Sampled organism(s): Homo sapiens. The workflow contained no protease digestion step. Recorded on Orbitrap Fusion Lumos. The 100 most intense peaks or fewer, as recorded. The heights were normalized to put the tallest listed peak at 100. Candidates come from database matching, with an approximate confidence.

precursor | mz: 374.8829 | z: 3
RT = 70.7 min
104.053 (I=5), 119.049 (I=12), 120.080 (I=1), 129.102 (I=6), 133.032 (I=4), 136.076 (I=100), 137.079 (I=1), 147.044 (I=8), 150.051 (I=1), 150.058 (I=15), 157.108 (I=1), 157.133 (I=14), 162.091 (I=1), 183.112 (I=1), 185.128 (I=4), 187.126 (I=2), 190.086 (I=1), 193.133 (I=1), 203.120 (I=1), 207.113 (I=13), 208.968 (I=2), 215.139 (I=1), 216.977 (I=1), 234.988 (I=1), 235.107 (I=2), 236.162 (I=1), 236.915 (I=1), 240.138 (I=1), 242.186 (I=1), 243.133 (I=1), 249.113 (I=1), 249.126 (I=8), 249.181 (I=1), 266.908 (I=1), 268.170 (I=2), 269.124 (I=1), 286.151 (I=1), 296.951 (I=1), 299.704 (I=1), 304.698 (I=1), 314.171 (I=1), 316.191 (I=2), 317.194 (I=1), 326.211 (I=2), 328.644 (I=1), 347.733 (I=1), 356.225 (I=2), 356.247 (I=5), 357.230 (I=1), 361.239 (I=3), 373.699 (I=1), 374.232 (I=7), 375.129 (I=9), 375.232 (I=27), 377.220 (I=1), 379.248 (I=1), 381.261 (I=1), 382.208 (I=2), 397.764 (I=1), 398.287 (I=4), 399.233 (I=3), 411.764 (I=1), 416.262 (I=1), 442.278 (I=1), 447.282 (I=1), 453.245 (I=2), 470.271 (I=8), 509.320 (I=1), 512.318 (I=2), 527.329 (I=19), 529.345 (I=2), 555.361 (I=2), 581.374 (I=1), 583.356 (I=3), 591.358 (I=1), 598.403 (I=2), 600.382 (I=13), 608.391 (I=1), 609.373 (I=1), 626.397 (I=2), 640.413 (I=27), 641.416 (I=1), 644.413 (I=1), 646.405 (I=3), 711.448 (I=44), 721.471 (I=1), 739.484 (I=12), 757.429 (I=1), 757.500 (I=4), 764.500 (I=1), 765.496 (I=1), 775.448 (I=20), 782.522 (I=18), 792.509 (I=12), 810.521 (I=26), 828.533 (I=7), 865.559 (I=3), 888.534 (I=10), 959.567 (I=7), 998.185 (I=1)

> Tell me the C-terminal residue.
Methionine [M].

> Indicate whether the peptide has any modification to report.
No modification to report.

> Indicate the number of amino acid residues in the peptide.
9 residues.

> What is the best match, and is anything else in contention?
YALERLKVM
Probability correct: 0.99

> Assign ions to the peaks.
136.08 (immonium Y), 775.45 (y6), 527.33 (int ERLK), 150.06 (y1), 207.11 (a2), 888.53 (y7), 470.27 (int ALER), 249.13 (y2), 959.57 (y8), 104.05 (immonium M), 398.29 (int RLK), 646.41 (y5), 399.23 (int LER), 235.11 (b2), 512.32 (int LERL), 137.08 (immonium Y 13C), 314.17 (int ALE), 377.22 (y3)

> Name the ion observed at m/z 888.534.
m/z 888.534 is y7: the last 7 residues (LERLKVM), charge 1+.